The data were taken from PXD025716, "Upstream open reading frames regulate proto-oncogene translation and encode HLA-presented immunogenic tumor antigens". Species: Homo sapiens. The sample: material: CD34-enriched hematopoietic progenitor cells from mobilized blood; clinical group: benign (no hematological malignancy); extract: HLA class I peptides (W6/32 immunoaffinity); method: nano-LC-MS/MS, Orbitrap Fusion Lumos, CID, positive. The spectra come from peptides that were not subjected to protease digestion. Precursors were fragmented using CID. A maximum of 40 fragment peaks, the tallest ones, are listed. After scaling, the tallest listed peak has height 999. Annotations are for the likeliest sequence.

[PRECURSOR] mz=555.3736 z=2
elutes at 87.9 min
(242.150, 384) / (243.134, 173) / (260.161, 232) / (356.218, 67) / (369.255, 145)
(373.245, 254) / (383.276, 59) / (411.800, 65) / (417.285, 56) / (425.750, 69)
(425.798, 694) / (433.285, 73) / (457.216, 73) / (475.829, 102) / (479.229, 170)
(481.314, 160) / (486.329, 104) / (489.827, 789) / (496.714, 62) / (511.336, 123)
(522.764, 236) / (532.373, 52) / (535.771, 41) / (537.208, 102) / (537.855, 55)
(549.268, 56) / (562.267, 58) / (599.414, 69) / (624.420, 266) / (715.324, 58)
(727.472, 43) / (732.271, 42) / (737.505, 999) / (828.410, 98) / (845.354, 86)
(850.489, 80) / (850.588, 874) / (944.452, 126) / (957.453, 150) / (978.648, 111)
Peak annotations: 260.161 y2, 373.245 y3, 486.329 y4, 599.414 y5, 727.472 y6, 383.276 b3, 511.336 b4, 624.420 b5, 737.505 b6, 369.255 b6 2+, 850.588 b7, 425.798 b7 2+, 978.648 b8, 489.827 b8 2+, 242.150 y2-H2O, 243.134 y2-NH3, 356.218 y3-NH3, 417.285 b7-NH3 2+, 481.314 b8-NH3 2+
Top candidate: RLLQLLLQL
Conf.: secure
PTMs: none | Calculated monoisotopic mass: 1108.7332 Da | Precursor error: -0.5 ppm | Explained intensity: 75% | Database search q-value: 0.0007 | Order taken from the database: R1-L3